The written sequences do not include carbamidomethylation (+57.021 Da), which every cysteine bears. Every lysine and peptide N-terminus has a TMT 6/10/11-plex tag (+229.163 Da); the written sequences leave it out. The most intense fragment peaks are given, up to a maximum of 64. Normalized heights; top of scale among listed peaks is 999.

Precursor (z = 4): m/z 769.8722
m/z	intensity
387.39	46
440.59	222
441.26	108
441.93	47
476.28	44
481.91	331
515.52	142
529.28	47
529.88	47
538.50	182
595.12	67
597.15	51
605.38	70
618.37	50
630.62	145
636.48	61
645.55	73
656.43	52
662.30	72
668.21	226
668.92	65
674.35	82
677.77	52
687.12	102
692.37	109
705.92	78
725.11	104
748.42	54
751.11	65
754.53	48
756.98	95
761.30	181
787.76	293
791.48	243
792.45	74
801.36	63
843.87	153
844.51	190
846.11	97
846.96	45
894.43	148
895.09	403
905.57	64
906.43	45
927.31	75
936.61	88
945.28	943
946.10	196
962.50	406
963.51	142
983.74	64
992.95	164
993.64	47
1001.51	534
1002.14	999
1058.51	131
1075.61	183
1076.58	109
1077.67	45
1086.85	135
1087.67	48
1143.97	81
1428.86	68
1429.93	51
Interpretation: MDESVNGILTTLCNHSFHSQCLQR
Est. probability: 0.99
Not ruled out: n/a
Modifications: only the fixed ones | Molecular formula: C125[13C]4H207N38[15N]O42S3 | Share of listed intensity explained: 49% | Bond coverage: 10 of 23 | From protein: BRCA1-associated protein (BRAP, Q7Z569) | Protein positions: 271-294
Labelled peaks: 787.76: y12^2, 843.87: y13^2, 894.43: y14^2, 945.28: y15^2, 630.62: y15^3, 668.21: y16^3, 1086.85: y18^2, 725.11: y18^3, 476.28: b2, 605.38: b3, 692.37: b4, 905.57: b6, 962.50: b7, 481.91: b7^2, 674.35: b4-H2O, 538.50: y8^2 or b8^2, 791.48: y6 or b5, 1001.51: y16^2 or b16^2, 1075.61: y8 or b8, 1143.97: y19^2 or b18^2, 906.43: b6 isotope, 963.51: b7 isotope

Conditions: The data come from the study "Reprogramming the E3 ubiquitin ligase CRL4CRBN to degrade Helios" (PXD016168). Species of origin: Homo sapiens. The proteins had been digested by trypsin. The fragmentation method was CID, and the measurements were made on Orbitrap Fusion Lumos. Low-resolution MS/MS; allow 0.5 m/z on fragment masses.